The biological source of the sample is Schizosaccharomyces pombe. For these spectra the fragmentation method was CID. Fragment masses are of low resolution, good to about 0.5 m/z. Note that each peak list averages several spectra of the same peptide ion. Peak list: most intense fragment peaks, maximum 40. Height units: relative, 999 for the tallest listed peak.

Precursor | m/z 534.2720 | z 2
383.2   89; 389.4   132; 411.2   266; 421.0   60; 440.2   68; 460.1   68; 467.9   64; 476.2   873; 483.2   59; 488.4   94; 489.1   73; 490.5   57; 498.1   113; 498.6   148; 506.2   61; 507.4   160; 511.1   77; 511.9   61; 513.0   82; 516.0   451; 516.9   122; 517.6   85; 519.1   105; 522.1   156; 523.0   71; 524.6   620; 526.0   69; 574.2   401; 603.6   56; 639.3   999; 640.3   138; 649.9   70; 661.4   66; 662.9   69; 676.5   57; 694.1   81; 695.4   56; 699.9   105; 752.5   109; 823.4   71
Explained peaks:
- 476.2: y4
- 639.3: y5
- 752.5: y6
- 823.4: y7
- 411.2: b4-H2O
- 574.2: b5-H2O
- 640.3: y5 isotope
Interpretation: EDALYSTIR
Estimated probability: 99%
Chemical formula: C46H74N12O17
Share of listed intensity explained: 44%
Backbone bonds with an ion: 4 of 8
Order not fixed by the main ion series: E1-D2, S6-R9